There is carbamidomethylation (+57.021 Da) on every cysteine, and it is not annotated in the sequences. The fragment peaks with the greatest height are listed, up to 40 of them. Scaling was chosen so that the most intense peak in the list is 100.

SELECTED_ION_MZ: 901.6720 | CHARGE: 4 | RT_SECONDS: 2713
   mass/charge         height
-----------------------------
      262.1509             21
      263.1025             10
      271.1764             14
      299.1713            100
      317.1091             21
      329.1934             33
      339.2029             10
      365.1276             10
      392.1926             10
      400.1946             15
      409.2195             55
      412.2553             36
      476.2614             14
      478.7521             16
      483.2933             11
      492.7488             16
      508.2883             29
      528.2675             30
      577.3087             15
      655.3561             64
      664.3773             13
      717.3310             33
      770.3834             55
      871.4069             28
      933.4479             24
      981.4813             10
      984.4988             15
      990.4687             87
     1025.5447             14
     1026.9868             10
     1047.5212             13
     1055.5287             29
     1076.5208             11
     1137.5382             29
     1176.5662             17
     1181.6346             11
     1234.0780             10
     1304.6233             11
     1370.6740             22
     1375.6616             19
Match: ENRPGYPGIAISDPSHLSCVSNDFGYDFVFSR
Estimated probability: 0.90
Could also be: -
Mods: only the fixed ones
Elemental formula: C160H231N43O51S
Intensity explained: 64%
Bond coverage: 15 of 31
From protein: Phosphoheptose isomerase (lpcA, A0A191W5M0)
Protein positions: 72-103
Taxon: Vibrio anguillarum
Measured neutral mass: 3602.659 Da
Residues whose order the peaks leave open: E1-R3, P4-Y6, P7-G8, I11-D13, P14-N22, S31-R32
Peak assignments:
y2 262.1509
y3 409.2195
y4 508.2883
y5 655.3561
y6 770.3834
y7 933.4479
y8 990.4687
y9 1137.5382
b3 400.1946
b6 717.3310
b8 871.4069
b9 984.4988
b9(2+) 492.7488
b10 1055.5287
b10(2+) 528.2675
b13 1370.6740
b22(2+) 1176.5662
b23(2+) 1234.0780
y3-17 392.1926
int. DF 263.1025
int. SND 317.1091
int. PGIA 339.2029
Probably co-isolated: FGCEQGVDFVAASFIR, charge 2, m/z 901.93; its peaks: b3 365.1276, y6 664.3773, y9 1025.5447, y11 1181.6346

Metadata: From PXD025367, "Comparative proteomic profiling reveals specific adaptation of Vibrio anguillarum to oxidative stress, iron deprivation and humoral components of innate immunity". Species of origin: Vibrio anguillarum. The digesting enzyme was trypsin. Setup: Q Exactive, HCD.